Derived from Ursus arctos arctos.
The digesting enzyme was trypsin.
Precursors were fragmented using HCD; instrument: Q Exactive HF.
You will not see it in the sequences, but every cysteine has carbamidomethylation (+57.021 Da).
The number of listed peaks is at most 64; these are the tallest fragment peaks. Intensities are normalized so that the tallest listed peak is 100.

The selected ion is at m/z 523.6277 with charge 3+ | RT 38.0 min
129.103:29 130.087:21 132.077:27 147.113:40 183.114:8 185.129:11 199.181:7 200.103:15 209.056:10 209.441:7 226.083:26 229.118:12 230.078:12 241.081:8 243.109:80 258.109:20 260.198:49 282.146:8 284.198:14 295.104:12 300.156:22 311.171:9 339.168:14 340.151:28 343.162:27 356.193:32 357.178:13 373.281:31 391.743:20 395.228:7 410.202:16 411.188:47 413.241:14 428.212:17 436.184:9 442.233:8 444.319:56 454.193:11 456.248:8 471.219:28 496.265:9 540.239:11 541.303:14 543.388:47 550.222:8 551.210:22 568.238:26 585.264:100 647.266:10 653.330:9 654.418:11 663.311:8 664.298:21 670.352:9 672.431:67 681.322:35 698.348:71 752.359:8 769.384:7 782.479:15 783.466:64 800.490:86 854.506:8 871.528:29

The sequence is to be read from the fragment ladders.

With m/z 523.6277 and charge 3+, the precursor has a neutral mass of 1567.861 Da.

y series, read from the C-terminus, beginning at water plus a proton (19.018):
y1 147.113: +128.095 = K
y2 260.198: +113.085 = L/I
y3 373.281: +113.083 = L/I
y4 444.319: +71.038 = A
y5 543.388: +99.069 = V
y6 672.431: +129.043 = E
y7 800.490: +128.059 = Q
y8 871.528: +71.038 = A
Going from the last y ion to the whole peptide (MH+): 697.34 = residues left unassigned

For the b series, read from the N-terminus and start from a proton (1.007):
b2 243.109: +242.102 = a gap that could be N + Q
b3 356.193: +113.084 = L/I
b4 471.219: +115.026 = D
b5 585.264: +114.045 = N
b6 698.348: +113.084 = L/I
b7 769.384: +71.036 = A

These steps get as far as {242.102}LDNLAQEVALLK, leaving the gaps open. I and L are not distinguished.

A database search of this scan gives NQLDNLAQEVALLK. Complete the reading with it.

NQ weighs 242.102, for the gap of 242.102.
Whole peptide: calculated 1567.857 Da, measured 1567.861.

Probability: 0.99
Identified fragments:
129.103,y1-H2O
130.087,y1-NH3
147.113,y1
185.129,internal LA
200.103,internal AQ
226.083,b2-NH3
229.118,internal LD
230.078,internal DN
243.109,b2
258.109,internal QE
260.198,y2
282.146,internal EVA-H2O
284.198,internal VAL
300.156,internal EVA
339.168,b3-NH3
343.162,internal LDN
356.193,b3
357.178,internal QLD
373.281,y3
391.743,y7-H2O(2+)
413.241,internal EVAL
428.212,internal AQEV
442.233,internal LAQE
444.319,y4
454.193,b4-NH3
456.248,internal LDNL
471.219,b4
543.388,y5
568.238,b5-NH3
585.264,b5
654.418,y6-H2O
670.352,a6
672.431,y6
681.322,b6-NH3
698.348,b6
752.359,b7-NH3
769.384,b7
782.479,y7-H2O
783.466,y7-NH3
800.490,y7
854.506,y8-NH3
871.528,y8